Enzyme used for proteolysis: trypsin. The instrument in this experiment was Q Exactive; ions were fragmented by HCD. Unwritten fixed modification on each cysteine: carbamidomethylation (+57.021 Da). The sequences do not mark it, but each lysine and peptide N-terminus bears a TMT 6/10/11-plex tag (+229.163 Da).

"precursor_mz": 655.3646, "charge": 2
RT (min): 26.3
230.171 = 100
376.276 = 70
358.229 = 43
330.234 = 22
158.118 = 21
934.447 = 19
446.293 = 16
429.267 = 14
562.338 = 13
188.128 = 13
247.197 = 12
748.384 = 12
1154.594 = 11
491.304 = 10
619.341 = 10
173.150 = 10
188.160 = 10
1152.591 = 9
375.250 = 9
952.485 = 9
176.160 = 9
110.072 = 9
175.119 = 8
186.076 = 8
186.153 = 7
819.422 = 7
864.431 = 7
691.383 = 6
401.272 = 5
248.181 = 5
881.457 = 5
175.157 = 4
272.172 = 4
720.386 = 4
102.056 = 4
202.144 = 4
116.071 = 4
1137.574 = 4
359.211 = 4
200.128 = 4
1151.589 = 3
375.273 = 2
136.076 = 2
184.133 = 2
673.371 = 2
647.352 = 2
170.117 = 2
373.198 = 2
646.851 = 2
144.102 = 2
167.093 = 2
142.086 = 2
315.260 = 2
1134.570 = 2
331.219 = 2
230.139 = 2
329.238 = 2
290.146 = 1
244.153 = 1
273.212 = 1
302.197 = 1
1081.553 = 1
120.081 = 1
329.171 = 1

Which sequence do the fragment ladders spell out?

Given a precursor m/z of 655.3646 and a charge of 2+, the neutral mass equals 1308.715 Da.

y ions, from the C-terminus, starting at water plus a proton (19.018):
y1 376.276: +357.258 = K(+229.16)
y2 491.304: +115.028 = D
y3 562.338: +71.034 = A
y4 691.383: +129.045 = E
y5 881.457: +190.074 = W(+3.99)
How far from the last y ion to MH+? 428.26 = a gap that may be A + Q, after taking off the terminal +229.16 (this step gives no order)

Stepping through the b ions from the N-terminus, beginning from a proton (1.007):
b1 358.229: +357.222 = Q with the terminal +229.16
b2 429.267: +71.038 = A
b3 619.341: +190.074 = W(+3.99)
b4 748.384: +129.043 = E
b5 819.422: +71.038 = A
b6 934.447: +115.025 = D
From the final b ion to the full peptide (MH+, water subtracted): 357.26 = K(+229.16)

It matches QAW[+3.9949]EADK, which is 1308.708 Da by calculation.

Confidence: very likely, 90%
Fragment annotation: 376.276: y1, 491.304: y2, 562.338: y3, 691.383: y4, 881.457: y5, 358.229: b1, 429.267: b2, 619.341: b3, 748.384: b4, 819.422: b5, 934.447: b6, 673.371: y4-H2O, 864.431: y5-NH3, 330.234: a1, 401.272: a2, 720.386: a4, 646.851: p-NH3++, 102.056: immonium E, 230.171: tag ion, 647.352: p-NH3++ M+1